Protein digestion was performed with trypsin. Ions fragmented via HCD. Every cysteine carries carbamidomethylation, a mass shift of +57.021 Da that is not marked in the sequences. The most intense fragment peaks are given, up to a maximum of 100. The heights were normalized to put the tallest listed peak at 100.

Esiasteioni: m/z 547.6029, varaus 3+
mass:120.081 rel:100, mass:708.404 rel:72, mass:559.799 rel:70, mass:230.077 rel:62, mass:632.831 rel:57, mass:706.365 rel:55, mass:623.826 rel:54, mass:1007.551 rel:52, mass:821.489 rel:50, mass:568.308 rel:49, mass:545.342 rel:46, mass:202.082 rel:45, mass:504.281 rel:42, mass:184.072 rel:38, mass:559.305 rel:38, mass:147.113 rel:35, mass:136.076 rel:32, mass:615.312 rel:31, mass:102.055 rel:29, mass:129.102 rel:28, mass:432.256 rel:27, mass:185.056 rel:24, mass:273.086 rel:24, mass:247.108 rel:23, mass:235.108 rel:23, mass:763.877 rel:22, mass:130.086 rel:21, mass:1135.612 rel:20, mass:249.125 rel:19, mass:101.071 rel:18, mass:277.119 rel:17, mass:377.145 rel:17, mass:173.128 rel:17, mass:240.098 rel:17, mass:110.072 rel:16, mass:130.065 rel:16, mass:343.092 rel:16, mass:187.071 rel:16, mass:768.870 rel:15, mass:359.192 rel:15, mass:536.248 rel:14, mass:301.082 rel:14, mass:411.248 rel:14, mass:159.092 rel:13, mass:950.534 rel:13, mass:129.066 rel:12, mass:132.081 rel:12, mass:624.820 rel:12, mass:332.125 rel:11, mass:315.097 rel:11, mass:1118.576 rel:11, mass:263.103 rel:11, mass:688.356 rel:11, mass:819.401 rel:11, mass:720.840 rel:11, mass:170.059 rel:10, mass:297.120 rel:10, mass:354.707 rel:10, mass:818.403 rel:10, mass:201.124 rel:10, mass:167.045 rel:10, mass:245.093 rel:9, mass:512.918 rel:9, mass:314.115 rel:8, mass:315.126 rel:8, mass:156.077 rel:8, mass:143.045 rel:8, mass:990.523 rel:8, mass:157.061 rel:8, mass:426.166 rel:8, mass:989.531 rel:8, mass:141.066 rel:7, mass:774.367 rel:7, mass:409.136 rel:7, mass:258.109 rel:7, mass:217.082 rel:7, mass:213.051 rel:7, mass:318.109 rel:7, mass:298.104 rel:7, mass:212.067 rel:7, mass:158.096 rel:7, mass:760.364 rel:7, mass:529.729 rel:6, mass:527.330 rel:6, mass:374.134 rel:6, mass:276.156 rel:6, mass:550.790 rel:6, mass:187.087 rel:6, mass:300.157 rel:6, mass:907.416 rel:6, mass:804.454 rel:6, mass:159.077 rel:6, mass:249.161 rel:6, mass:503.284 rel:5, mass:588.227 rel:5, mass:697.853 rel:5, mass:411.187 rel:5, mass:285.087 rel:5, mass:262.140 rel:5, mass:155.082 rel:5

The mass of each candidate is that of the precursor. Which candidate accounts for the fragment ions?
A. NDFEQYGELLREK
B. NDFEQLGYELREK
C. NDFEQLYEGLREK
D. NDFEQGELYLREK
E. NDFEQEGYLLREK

Candidate D: NDFEQGELYLREK.

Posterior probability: 99%
Fragment annotation: 101.071 [imm. Q] | 102.055 [imm. E] | 120.081 [imm. F] | 129.102 [y1-H2O] | 130.086 [y1-NH3] | 136.076 [imm. Y] | 147.113 [y1] | 159.077 [int. GE-CO] | 187.071 [int. GE] | 202.082 [a2] | 212.067 [b2-H2O] | 213.051 [b2-NH3] | 230.077 [b2] | 235.108 [int. DF-CO] | 240.098 [int. EQ-H2O] | 249.125 [int. FE-CO] | 258.109 [int. EQ] | 263.103 [int. DF] | 276.156 [y2] | 277.119 [int. FE] | 300.157 [int. GEL] | 354.707 [y5++] | 377.145 [b3] | 411.248 [y6++] | 432.256 [y3] | 504.281 [y8++] | 527.330 [y4-H2O] | 545.342 [y4] | 559.305 [y9-H2O++] | 559.799 [y9-NH3++] | 568.308 [y9++] | 623.826 [y10-H2O++] | 632.831 [y10++] | 697.853 [y11-NH3++] | 706.365 [y11++] | 708.404 [y5] | 763.877 [y12++] | 804.454 [y6-NH3] | 821.489 [y6] | 950.534 [y7] | 990.523 [y8-NH3] | 1007.551 [y8] | 1118.576 [y9-NH3] | 1135.612 [y9]